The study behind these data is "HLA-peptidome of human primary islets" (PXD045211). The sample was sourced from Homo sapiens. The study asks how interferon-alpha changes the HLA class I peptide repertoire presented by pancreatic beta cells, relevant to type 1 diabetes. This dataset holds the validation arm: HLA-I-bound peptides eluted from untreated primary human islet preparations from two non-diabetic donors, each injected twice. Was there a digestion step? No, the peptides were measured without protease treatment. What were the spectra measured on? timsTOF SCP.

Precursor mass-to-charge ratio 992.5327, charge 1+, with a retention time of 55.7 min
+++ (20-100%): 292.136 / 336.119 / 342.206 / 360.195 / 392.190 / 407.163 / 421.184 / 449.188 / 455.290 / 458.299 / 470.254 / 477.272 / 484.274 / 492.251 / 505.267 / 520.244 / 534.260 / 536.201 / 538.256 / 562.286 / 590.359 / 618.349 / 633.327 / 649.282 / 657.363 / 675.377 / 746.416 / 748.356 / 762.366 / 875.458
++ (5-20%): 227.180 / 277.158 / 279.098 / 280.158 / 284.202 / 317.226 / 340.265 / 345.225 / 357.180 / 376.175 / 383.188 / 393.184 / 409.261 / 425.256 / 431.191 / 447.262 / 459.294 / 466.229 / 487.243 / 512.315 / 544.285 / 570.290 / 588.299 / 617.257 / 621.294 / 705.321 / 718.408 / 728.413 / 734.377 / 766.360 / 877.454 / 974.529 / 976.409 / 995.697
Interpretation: ILLDYGAEV, almost certain, 99%
Elemental formula: C46H73N9O15
Calculated mass: 991.5226 Da
Mass error: +2.8 ppm
Share of listed intensity explained: 50%
Neutral mass: 991.525 Da
Stretches of unproven order: none
Fragment matches:
m/z 227.180: b2
m/z 292.136: internal-YGA
m/z 336.119: internal-DYG
m/z 340.265: b3
m/z 342.206: internal-LLD
m/z 357.180: y4-H2O
m/z 392.190: internal-LDY
m/z 407.163: internal-DYGA
m/z 455.290: b4
m/z 505.267: internal-LLDY
m/z 520.244: y5-H2O
m/z 538.256: y5
m/z 590.359: a5
m/z 618.349: b5
m/z 657.363: b6-H2O
m/z 675.377: b6
m/z 746.416: b7
m/z 748.356: y7-H2O
m/z 766.360: y7
m/z 875.458: b8
m/z 974.529: precursor-H2O